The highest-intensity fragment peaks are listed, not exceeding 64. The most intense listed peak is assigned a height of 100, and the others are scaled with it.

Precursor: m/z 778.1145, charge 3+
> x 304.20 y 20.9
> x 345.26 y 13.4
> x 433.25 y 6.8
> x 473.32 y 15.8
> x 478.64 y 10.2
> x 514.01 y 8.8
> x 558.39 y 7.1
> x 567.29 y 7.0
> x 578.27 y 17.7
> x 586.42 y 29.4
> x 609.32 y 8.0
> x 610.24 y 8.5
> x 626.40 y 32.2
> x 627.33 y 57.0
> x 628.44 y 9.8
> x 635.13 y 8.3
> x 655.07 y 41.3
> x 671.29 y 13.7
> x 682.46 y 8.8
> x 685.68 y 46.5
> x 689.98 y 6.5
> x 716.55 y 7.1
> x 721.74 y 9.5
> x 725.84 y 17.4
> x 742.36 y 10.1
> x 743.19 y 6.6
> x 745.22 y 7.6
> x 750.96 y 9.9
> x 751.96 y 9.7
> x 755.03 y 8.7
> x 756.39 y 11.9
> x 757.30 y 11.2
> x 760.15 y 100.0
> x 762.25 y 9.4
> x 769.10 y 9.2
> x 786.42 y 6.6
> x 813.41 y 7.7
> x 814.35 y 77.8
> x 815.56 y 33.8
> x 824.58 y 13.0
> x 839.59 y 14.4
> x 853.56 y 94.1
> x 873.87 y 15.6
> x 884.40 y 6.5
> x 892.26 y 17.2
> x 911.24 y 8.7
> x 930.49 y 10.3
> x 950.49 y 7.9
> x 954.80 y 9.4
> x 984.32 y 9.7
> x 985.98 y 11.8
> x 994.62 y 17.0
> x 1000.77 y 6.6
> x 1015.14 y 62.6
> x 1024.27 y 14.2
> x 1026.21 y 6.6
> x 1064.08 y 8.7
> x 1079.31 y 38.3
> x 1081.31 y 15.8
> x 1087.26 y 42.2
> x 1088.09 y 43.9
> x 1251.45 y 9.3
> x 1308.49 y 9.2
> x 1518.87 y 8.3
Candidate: (+229.16)-DQLVEPLGPGLK(+229.16)PPEER
Chance of being right: 0.99
Not ruled out: n/a
Modified residues: a TMT 6/10/11-plex tag on the N-terminus and a TMT 6/10/11-plex tag on K12; Formula: C99[13C]8H176N24[15N]2O31; Monoisotopic mass: 2331.3204 Da; Error: +0.5 ppm; Matched intensity: 55%; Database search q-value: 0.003; Protein match: Trifunctional enzyme subunit alpha, mitochondrial (HADHA, P40939); Organism: Homo sapiens; Precursor neutral mass: 2331.322 Da; Cleavage: one end was not made by the enzyme
Interpreted peaks: y12^2+ 760.15; b12^2+ 853.56; b5 814.35; b15^2+ 1015.14; y5 627.33; y10^2+ 655.07; y9^2+ 626.40; b3 586.42; y2 304.20; y8^2+ 578.27; y16^2+ 994.62; b2 473.32; y14^2+ 873.87; b1 345.26; y13^2+ 824.58; y15^2+ 930.49; y12-H2O^2+ 750.96; y5 M+1 628.44; y12 1518.87; b14^2+ 950.49; a3 558.39; y3 433.25; a5 786.42

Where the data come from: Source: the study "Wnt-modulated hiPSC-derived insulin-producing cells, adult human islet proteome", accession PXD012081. The sample analysed here came from Homo sapiens. The study tests whether modulating Wnt signalling (WNT3A, WNT4, WNT5A, WNT5B, WNT5A plus WNT5B, or the tankyrase inhibitor G007-LK) helps hiPSC-derived stage 7 insulin-producing cells mature toward adult human islets. Cells from three hiPSC lines at stages S6, S7 day 7, S7 day 14 and Wnt-modulated S7 cells, together with pooled adult human islets, were compared by TMT 11-plex global proteomics. Each LC-MS run is one basic-pH fraction of a multiplexed pool, so each run holds all conditions. Cleaved with trypsin. Instrument used: Orbitrap Fusion. Fragmentation used: CID. MS2 resolution: low (0.5 m/z tolerance).